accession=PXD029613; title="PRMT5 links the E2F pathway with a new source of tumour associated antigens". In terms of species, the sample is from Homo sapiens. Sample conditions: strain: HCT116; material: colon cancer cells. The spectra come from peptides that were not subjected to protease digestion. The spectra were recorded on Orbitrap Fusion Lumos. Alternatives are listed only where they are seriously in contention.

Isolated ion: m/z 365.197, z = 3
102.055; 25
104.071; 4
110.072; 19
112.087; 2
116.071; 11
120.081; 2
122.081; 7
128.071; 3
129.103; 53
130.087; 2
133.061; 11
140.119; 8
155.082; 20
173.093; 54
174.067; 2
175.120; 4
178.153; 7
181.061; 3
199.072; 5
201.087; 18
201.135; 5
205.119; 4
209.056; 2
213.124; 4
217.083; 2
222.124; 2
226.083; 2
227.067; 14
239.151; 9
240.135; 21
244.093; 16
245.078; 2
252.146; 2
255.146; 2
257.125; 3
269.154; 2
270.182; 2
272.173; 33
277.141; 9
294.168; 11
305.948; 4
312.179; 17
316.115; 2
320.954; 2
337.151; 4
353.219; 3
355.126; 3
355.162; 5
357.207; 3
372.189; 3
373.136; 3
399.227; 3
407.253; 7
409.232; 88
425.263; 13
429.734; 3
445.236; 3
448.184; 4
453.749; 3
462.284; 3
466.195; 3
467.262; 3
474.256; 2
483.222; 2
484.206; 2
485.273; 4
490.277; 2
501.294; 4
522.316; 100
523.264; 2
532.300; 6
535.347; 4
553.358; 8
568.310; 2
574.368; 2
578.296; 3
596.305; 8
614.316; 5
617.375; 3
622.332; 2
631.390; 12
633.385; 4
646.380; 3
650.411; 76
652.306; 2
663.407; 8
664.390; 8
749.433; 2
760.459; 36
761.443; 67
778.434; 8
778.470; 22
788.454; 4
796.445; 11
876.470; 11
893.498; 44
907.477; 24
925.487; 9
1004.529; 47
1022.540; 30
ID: AEDQKIHRP [secure]
Mods: none | Formula: C46H76N16O15 | Bond coverage: 8 of 8 | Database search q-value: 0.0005 | Source protein: CUE domain-containing protein 2 (CUEDC2, Q9H467) | Location: 226-234 | Neutral mass: 1092.569 Da | Stretches of unproven order: none
Assigned peaks: 116.07 (y1), 272.17 (y2), 409.23 (y3), 205.12 (y3++), 522.32 (y4), 650.41 (y5), 778.47 (y6), 893.50 (y7), 1022.54 (y8), 201.09 (b2), 316.12 (b3), 255.15 (y2-NH3), 633.39 (y5-NH3), 761.44 (y6-NH3), 876.47 (y7-NH3), 1004.53 (y8-H2O), 173.09 (a2), 217.08 (ED-CO internal), 227.07 (ED-H2O internal), 244.09 (DQ internal), 245.08 (ED internal), 294.17 (HR internal), 355.13 (EDQ-H2O internal), 372.19 (DQK internal), 373.14 (EDQ internal), 407.25 (IHR internal), 485.27 (DQKI internal), 535.35 (KIHR internal), 102.06 (Imm-E), 110.07 (Imm-H), 112.09 (Imm-R-NH3)